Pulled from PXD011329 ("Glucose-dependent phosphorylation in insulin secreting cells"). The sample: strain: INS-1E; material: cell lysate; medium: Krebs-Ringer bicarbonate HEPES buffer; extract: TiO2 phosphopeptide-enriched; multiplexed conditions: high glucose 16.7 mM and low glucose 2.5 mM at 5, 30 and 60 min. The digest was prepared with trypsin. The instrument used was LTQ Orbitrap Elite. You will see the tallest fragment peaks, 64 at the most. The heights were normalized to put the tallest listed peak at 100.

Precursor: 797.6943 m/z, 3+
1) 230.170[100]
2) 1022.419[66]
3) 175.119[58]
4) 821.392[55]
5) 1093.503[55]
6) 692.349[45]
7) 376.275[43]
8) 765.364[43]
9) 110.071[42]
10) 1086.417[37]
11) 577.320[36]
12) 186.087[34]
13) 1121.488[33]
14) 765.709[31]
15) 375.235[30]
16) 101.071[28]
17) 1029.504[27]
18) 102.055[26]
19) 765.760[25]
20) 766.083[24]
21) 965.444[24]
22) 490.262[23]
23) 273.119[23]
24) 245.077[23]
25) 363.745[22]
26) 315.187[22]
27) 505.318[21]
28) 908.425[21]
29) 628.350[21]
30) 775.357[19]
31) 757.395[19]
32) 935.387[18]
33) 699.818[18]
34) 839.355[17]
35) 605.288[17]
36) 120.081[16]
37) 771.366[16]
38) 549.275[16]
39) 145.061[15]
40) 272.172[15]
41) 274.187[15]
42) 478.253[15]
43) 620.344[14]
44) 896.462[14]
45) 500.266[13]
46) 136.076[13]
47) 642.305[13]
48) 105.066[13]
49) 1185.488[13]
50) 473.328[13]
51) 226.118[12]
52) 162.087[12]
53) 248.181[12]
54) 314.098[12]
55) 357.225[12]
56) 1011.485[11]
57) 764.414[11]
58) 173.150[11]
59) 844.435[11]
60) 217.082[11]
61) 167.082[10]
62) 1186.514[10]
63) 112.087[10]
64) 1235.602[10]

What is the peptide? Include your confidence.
{"(+229.16)-M(+15.99)TVDESGQLVSC(+57.02)SM(+15.99)DDTVR": "firm, 99%"}

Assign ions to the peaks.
[(101.07, "Imm-Q"), (102.06, "Imm-E"), (112.09, "Imm-R-NH3"), (175.12, "y1"), (230.17, "whole tag"), (273.12, "internal-SGQ"), (274.19, "y2"), (357.23, "y3-H2O"), (375.24, "y3"), (478.25, "b2"), (490.26, "y4"), (577.32, "b3"), (605.29, "y5"), (628.35, "b4-CH4SO"), (692.35, "b4"), (757.40, "b5-CH4SO"), (775.36, "y7-CH4SO"), (821.39, "b5"), (839.36, "y7"), (908.43, "b6"), (935.39, "y8-CH4SO"), (965.44, "b7"), (1022.42, "y9-CH4SO"), (1029.50, "b8-CH4SO"), (1086.42, "y9"), (1093.50, "b8"), (1121.49, "y10-CH4SO"), (1185.49, "y10")]

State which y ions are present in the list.
y1, y2, y3, y4, y5, y7, y9 and y10.

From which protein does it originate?
WD repeat-containing protein 1 (Wdr1, Q5RKI0), residues 371 to 389.

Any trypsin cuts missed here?
None present.